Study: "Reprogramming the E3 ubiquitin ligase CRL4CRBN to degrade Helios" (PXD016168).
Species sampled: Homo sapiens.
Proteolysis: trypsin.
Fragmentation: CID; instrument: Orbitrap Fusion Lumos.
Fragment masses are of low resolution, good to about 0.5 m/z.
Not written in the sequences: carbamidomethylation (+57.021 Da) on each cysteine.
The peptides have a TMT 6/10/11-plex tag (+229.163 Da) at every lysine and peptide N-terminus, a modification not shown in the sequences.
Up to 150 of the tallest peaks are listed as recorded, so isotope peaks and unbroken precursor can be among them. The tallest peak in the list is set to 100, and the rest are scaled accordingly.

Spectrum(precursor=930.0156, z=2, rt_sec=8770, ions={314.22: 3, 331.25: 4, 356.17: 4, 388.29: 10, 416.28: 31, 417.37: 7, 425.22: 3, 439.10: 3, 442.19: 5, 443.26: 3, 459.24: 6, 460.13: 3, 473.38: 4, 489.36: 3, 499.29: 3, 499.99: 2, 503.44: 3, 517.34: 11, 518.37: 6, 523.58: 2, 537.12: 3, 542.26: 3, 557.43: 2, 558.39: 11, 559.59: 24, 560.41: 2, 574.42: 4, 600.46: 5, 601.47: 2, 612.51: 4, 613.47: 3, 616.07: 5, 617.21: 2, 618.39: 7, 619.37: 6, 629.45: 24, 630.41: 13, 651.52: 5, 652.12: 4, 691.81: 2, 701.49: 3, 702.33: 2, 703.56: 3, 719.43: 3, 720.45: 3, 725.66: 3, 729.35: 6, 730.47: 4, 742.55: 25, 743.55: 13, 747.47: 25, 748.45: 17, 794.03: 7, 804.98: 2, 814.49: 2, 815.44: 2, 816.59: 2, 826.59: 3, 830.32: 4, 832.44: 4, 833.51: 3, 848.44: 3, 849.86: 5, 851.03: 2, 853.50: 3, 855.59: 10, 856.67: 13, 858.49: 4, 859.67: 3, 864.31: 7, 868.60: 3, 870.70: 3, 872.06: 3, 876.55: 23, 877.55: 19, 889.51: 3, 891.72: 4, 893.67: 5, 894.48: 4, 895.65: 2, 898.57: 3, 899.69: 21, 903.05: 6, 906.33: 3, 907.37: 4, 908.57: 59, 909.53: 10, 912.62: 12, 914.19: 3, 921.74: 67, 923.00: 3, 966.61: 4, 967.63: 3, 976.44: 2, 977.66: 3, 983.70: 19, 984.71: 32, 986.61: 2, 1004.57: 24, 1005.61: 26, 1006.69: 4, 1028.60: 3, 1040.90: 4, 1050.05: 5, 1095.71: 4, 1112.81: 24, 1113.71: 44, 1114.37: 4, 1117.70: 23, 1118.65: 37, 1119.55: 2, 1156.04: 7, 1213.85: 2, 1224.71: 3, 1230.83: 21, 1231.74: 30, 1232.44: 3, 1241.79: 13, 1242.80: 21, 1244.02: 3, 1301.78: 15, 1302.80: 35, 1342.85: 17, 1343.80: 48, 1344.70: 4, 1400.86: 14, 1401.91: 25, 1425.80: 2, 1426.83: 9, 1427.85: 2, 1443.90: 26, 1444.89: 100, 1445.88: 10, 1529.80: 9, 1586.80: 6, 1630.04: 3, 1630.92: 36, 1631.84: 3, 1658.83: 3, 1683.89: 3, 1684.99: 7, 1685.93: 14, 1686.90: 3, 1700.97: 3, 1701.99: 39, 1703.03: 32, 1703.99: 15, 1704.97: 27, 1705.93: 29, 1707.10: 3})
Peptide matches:
#1 WTTEEQLLAVQGVR: 0.99
PTMs: only the fixed ones
Mass error: +0.8 ppm
Backbone bonds with an ion: 12 of 13
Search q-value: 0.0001
Protein's organism: Homo sapiens
Precursor neutral mass: 1858.017 Da
Fragment assignments:
b1: 416.28
y13: 1443.90
b4: 747.47
y7: 742.55
y6: 629.45
y10: 1112.81
b6: 1004.57
b7: 1117.70
b5: 876.55
b8: 1230.83
y9: 983.70
y12: 1342.85
b9: 1301.78
b10: 1400.86
y7 isotope: 743.55
y6 isotope: 630.41
y11: 1241.79
b2: 517.34
y5: 558.39
y8: 855.59
a1: 388.29
y13-17: 1426.83
b3: 618.39
b1 isotope: 417.37
b13: 1684.99
b3-18: 600.46
y3: 331.25
y9-17: 966.61
b5-18: 858.49
y10-17: 1095.71
a5: 848.44
b2-18: 499.29
y11-17: 1224.71
a4: 719.43
y9-17 isotope: 967.63
a2: 489.36
y3-17: 314.22
y13-17 isotope: 1427.85
b6-18: 986.61
y13-18: 1425.80
b3-18 isotope: 601.47